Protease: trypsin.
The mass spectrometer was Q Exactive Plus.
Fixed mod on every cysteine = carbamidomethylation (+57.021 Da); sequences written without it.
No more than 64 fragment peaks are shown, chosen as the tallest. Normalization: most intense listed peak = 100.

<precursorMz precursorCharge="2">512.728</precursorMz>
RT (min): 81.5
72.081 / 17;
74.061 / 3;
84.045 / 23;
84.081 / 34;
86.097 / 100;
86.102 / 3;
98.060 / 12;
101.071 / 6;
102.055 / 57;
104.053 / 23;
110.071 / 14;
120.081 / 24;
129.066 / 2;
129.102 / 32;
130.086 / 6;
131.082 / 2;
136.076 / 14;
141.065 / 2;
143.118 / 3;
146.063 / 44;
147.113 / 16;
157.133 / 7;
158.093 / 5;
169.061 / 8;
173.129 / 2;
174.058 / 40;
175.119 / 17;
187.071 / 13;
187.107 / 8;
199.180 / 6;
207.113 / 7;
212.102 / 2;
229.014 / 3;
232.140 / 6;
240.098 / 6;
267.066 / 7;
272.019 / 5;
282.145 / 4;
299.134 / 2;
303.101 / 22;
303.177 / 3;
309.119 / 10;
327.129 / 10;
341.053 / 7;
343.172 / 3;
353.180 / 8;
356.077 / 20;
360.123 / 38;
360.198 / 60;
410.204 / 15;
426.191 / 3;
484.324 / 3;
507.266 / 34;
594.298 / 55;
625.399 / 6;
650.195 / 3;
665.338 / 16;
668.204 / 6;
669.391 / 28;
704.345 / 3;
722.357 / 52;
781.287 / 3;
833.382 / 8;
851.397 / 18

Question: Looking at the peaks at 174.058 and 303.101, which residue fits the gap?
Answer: The observed gap, 129.043, agrees with the residue mass of glutamate (E), 129.043.

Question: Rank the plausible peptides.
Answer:
1. [Acetyl]-MEGASFGAGR 99%

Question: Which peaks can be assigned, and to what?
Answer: 84.05: imm E-H2O, 101.07: int GA-CO, 102.06: imm E, 104.05: imm M, 120.08: imm F, 129.07: int GA, 146.06: a1, 158.09: y1-NH3, 169.06: int EG-H2O, 174.06: b1, 175.12: y1, 187.07: int EG, 232.14: y2, 303.10: b2, 303.18: y3, 343.17: y4-NH3, 360.12: b3, 360.20: y4, 507.27: y5, 594.30: y6, 665.34: y7, 704.35: y8-H2O, 722.36: y8, 833.38: y9-H2O, 851.40: y9

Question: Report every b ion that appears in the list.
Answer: b1, b2 and b3.